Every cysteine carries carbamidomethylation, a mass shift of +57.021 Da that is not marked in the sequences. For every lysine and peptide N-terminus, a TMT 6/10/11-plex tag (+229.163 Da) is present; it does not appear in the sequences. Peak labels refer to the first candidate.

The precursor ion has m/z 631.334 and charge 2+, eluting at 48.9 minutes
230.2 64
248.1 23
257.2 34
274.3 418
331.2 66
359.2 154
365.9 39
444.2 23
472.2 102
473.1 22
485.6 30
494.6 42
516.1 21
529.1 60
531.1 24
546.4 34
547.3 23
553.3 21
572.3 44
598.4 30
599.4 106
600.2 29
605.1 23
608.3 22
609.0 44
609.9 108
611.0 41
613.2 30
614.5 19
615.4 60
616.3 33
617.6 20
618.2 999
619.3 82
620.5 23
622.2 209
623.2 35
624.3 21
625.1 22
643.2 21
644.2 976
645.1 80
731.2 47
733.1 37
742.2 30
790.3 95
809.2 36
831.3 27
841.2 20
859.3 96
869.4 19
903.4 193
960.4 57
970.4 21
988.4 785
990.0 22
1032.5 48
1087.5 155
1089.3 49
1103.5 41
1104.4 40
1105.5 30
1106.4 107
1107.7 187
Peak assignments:
y2 274.3
y4 531.1
y5 618.2
y7 790.3
y8 903.4
b1 359.2
b2 472.2
b3 529.1
b4 644.2
b5 731.2
b6 859.3
b7 988.4
b8 1087.5
b7-H2O 970.4
a1 331.2
a2 444.2
a7 960.4
prec-H2O++ 622.2
b2 iso1 473.1
y5 iso1 619.3
b4 iso1 645.1
Proposed peptide: ELGDSQEVR
Conf.: 99%
Other candidates: -
Mods: only the fixed ones; Calculated mass: 1260.6513 Da; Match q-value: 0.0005; Organism: Paratrimastix pyriformis; Observed mass: 1260.653 Da; Residues the ladder does not order: none

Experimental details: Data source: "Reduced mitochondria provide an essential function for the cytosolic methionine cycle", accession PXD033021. Sample source (organism): Paratrimastix pyriformis. Conditions of this sample: material: cells; tmt channels: differential centrifugation subcellular fractions (LOPIT). Proteolysis: trypsin. Note that the data were acquired on Orbitrap Fusion with CID fragmentation. Expect fragment mass errors of up to 0.5 m/z.